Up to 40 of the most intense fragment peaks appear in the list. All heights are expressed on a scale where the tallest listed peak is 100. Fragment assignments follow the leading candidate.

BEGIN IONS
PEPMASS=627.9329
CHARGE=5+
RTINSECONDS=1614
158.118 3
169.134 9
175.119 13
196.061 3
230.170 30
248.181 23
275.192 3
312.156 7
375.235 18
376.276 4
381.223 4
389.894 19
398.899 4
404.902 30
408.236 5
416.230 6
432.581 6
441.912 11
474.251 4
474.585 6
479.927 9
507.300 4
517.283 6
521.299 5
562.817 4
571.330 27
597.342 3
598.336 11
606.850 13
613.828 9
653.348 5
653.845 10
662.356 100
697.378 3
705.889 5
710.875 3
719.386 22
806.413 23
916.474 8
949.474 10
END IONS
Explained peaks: y1 = 175.119, tag ion = 230.170, internal PVD = 312.156, y3 = 375.235, internal PPGR = 408.236, b6++ = 416.230, b3 = 517.283, b8++ = 521.299, y11++ = 613.828, y12-H2O++ = 653.348, y12-NH3++ = 653.845, y12++ = 662.356, y8 = 916.474
Call: (tmt)-ASEASRPIM(ox)AQNPVDPPGRPEVTDVTR
Confidence: 90%
Not ruled out: none
Molecular formula: C129[13C]4H220N39[15N]O45S
Precursor error: +9.5 ppm
Bond coverage: 8 of 26
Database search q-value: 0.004
Species: Mus musculus
Order not shown by the fragments: A1-E3, A4-R6, P7-I8, M9-D15, P17-R19, P20-D24, V25-T26

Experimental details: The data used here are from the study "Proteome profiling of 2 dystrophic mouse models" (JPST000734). The sample is from Mus musculus. Recorded for this sample: strain: C57BL/6 background; material: tibialis anterior muscle; health: mixed: healthy and Duchenne muscular dystrophy models; time: 16 weeks of age; multiplexed genotypes: wild type, mdx, mdx52 (3 mice each); fraction: IEF fraction 61. The enzyme used for digestion was trypsin. Instrument and fragmentation method: Q Exactive, HCD.